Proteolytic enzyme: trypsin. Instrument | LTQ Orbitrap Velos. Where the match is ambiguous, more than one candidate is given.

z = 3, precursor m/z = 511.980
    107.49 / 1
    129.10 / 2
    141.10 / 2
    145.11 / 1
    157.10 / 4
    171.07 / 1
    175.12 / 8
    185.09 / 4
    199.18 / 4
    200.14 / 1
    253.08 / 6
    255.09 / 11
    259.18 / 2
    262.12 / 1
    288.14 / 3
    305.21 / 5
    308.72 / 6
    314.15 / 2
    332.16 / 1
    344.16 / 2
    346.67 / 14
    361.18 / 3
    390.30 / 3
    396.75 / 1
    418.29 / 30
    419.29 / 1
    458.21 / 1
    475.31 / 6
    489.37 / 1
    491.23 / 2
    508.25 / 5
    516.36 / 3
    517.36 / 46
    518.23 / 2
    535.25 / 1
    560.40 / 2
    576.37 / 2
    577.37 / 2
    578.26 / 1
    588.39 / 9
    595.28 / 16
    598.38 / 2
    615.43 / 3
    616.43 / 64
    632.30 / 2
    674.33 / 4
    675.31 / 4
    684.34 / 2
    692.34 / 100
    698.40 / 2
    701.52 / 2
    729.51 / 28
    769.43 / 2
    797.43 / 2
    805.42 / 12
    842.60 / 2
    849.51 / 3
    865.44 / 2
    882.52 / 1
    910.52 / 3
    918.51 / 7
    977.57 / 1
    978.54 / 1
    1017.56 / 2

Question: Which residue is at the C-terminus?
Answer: That is arginine (R).

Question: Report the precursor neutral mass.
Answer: Applying (m/z − 1.00728) × 3 yields 1532.918 Da.

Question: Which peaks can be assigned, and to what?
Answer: 175.12 y1 | 361.18 y3 | 508.25 y4 | 595.28 y5 | 692.34 y6 | 346.67 y6^2 | 805.42 y7 | 918.51 y8 | 1017.56 y9 | 418.29 b1 | 517.36 b2 | 616.43 b3 | 729.51 b4 | 842.60 b5 | 344.16 y3-NH3 | 491.23 y4-NH3 | 578.26 y5-NH3 | 674.33 y6-H2O | 675.31 y6-NH3 | 390.30 a1 | 489.37 a2 | 701.52 a4 | 157.10 int PS-CO | 185.09 int PS | 314.15 int PSF-H2O | 332.16 int PSF

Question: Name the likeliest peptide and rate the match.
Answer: [iTRAQ8plex]-IVVIIPSFGER
Assignment confidence: secure

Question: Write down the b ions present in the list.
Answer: b1, b2, b3, b4 and b5.

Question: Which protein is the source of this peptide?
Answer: Cysteine synthase (CysK, B7S487), residues 302 to 312.

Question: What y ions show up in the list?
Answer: y1, y3, y4, y5, y6, y7, y8 and y9.

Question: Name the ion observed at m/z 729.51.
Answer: The m/z 729.51 peak is b4, meaning the first 4 residues (IVVI), charge 1+.